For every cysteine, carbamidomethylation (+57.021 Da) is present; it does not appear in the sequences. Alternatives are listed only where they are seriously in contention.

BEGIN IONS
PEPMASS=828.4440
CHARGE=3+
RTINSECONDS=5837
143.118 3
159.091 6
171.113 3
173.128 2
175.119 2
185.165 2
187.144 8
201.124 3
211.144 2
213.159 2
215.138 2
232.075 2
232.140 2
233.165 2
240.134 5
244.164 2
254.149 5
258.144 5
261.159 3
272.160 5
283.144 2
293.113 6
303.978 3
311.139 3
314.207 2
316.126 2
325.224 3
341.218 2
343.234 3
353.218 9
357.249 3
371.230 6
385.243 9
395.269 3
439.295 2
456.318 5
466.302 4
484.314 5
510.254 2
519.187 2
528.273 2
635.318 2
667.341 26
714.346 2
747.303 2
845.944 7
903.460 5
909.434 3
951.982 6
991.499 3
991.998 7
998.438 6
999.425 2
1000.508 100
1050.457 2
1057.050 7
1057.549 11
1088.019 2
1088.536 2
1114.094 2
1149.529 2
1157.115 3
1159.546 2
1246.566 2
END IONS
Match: VASLLPPDFQSSLERPELELSR
Estimated probability: 0.90
Formula: C110H179N29O36 | Theoretical neutral mass: 2482.3068 Da | Share of listed intensity explained: 65% | Bond coverage: 8 of 21 | Protein: Apoptotic chromatin condensation inducer 1 (ACIN1, A0ABI0NNR2) | Position in protein: 179-200 | Observed mass: 2482.310 Da | Order not fixed by the main ion series: V1-A2, F9-S21
Peak assignments: 1000.508 y17²⁺; 1057.549 y18²⁺ iso1; 353.218 b4-H2O; 385.243 int(ASLL); 991.998 y17-NH3²⁺; 1057.050 y18²⁺; 845.944 y14²⁺; 371.230 b4; 951.982 y16²⁺; 456.318 a5; 484.314 b5; 903.460 y15²⁺; 272.160 int(ASL); 254.149 int(ASL-H2O); 240.134 b3-H2O; 258.144 b3; 466.302 b5-H2O; 201.124 int(SL); 171.113 b2; 991.499 y17-H2O²⁺; 1157.115 y20²⁺; 143.118 a2; 343.234 a4; 314.207 int(SLL); 173.128 int(SL-CO); 211.144 int(LP); 175.119 y1

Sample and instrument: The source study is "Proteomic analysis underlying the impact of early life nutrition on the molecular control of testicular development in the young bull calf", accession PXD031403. The sample was obtained from Bos taurus. Conditions of this sample: material: testes parenchyma. The sample was digested using trypsin. MS2 spectra: HCD, acquired on Q Exactive.